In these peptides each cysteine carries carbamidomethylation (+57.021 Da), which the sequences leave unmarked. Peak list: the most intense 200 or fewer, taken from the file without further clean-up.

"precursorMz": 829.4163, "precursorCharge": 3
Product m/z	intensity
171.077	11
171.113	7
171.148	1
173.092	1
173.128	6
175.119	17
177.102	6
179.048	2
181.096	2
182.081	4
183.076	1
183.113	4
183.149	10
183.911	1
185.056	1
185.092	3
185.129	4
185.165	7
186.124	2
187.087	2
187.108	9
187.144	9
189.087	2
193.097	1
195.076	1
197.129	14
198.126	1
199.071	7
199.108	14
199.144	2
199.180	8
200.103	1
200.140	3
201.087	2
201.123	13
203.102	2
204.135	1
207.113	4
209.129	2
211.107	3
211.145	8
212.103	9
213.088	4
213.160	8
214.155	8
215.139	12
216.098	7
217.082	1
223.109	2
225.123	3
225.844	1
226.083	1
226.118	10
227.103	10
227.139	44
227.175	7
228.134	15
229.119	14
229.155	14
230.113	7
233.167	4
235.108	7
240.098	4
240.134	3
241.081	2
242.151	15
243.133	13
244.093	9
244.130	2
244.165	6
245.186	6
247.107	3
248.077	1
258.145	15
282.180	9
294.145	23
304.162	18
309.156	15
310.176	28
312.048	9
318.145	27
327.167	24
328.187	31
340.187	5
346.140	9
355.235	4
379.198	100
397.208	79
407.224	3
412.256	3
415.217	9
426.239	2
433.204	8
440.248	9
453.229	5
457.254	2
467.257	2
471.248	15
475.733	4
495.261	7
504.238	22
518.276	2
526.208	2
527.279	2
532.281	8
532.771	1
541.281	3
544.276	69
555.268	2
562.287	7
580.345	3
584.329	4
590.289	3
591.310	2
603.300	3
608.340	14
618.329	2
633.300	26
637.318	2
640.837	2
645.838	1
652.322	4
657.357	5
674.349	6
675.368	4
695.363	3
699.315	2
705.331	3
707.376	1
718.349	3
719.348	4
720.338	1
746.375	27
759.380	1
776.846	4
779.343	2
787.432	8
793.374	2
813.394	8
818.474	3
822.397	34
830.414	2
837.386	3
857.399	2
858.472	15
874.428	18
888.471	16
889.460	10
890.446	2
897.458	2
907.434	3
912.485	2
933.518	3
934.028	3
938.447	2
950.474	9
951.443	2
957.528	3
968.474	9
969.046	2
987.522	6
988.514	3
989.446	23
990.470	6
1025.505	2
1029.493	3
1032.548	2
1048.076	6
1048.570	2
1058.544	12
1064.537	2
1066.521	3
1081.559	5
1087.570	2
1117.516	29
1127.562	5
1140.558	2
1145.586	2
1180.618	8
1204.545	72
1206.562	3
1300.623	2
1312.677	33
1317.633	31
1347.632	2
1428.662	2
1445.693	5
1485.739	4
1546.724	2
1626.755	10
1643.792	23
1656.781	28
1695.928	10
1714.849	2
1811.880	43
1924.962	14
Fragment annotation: 171.077 (internal-TS-18); 171.113 (internal-PT-28); 173.092 (internal-EA-28); 173.128 (internal-LS-28); 175.119 (y1); 181.096 (internal-PT-18); 183.076 (internal-EA-18); 183.113 (internal-LS-18); 183.149 (internal-LP-28); 187.144 (internal-LT-28); 189.087 (internal-TS); 197.129 (internal-LT-18); 199.108 (internal-PT); 199.144 (a2); 201.087 (internal-EA); 201.123 (internal-LS); 207.113 (internal-SF-28); 209.129 (b2-18); 211.145 (internal-LP); 212.103 (internal-TQ-18); 214.155 (internal-QL-28); 215.139 (internal-LT); 216.098 (internal-SQ); 225.123 (internal-LE-18); 227.139 (b2); 230.113 (internal-TQ); 235.108 (internal-SF); 242.151 (internal-QL); 243.133 (internal-LE); 244.093 (internal-QD); 282.180 (internal-LPA); 304.162 (y2); 309.156 (internal-PTQ-18); 310.176 (b3-18); 327.167 (internal-PTQ); 328.187 (b3); 397.208 (b4-18); 415.217 (b4); 433.204 (y3); 440.248 (internal-PTQL); 504.238 (y4); 527.279 (internal-PTQLS); 544.276 (b5-18); 562.287 (b5); 608.340 (internal-PAPTQL); 657.357 (b6-18); 675.368 (b6); 746.375 (y6); 813.394 (y14-18^2); 822.397 (y14^2); 857.399 (y7-17); 874.428 (y7); 989.446 (y8); 1117.516 (y9); 1204.545 (y10); 1317.633 (y11); 1428.662 (y12-17); 1445.693 (y12); 1546.724 (y13); 1626.755 (y14-17); 1643.792 (y14); 1811.880 (y16); 1924.962 (y17)
Best candidate: [+42.0106]-ALTSFLPAPTQLSQDQLEAEER [0.99]
Protein: SNW domain-containing protein 1 (Snw1, Q9CSN1)
Location: 2-23
Precursor neutral mass: 2485.227 Da

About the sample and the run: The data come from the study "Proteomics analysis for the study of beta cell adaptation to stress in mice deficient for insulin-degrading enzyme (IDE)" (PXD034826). Source organism: Mus musculus. Recorded for this sample: strain: NOD; material: pancreatic islets. Digestion enzyme: trypsin. Recorded on timsTOF. Fragment m/z values are singly charged equivalents where a charge could be assigned, and as recorded otherwise.